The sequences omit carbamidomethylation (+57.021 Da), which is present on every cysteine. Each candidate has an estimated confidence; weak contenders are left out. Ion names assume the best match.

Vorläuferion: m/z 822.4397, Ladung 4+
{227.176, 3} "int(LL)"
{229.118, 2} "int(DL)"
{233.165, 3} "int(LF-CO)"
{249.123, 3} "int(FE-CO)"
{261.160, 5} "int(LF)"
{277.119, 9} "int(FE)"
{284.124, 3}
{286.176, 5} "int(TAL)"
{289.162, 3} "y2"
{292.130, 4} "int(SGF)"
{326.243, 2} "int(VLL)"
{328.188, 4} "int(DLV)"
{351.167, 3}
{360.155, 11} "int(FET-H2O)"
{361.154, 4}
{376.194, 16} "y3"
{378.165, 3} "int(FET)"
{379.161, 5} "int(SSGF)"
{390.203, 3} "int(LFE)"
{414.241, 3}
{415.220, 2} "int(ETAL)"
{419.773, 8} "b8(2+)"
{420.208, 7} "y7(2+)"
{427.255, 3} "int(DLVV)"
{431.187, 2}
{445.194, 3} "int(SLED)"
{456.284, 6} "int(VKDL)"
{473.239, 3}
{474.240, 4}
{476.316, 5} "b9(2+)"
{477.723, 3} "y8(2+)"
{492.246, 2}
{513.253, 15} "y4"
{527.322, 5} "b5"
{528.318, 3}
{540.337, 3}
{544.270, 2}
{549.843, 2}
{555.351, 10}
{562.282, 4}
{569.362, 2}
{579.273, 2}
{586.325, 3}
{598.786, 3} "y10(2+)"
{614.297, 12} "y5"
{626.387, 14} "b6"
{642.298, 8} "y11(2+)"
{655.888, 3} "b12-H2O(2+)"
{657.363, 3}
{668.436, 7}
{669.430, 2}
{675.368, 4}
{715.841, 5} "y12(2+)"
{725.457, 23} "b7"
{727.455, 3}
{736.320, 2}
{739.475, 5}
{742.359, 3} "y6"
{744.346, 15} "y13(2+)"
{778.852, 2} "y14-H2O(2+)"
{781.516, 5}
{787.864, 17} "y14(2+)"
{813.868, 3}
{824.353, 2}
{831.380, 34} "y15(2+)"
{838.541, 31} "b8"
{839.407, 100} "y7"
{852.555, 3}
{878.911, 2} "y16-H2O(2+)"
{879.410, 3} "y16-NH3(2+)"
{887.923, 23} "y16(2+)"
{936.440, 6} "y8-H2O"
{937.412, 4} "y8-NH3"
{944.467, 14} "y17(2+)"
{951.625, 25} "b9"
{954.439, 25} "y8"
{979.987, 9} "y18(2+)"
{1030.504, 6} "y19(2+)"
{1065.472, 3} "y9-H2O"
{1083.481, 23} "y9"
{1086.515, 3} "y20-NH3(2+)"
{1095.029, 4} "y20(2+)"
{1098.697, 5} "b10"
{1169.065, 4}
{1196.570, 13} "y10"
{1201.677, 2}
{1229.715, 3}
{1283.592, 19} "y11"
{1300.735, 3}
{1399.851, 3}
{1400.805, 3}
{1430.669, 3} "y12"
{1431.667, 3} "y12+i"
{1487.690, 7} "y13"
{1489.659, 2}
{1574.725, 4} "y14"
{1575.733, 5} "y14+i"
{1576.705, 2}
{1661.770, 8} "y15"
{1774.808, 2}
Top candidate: AVKDLVVLLFETALLSSGFSLEDPQTHSNR
Certainty: 0.99
Elemental formula: C147H236N38O47; Calculated monoisotopic mass: 3285.7245 Da; Share of listed intensity explained: 84%; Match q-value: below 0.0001; Protein match: Heat shock protein HSP 90-beta (HSP90AB1, P08238); Taxon: Homo sapiens; Measured neutral mass: 3285.730 Da; Residues the ladder does not order: A1-L5, N29-R30

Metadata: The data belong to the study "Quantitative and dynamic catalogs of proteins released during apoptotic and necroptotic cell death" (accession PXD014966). This sample is of Homo sapiens origin. Sample conditions: time: 3 h; method: label-free. The protein sample was treated with trypsin for digestion. Fragmentation method: HCD.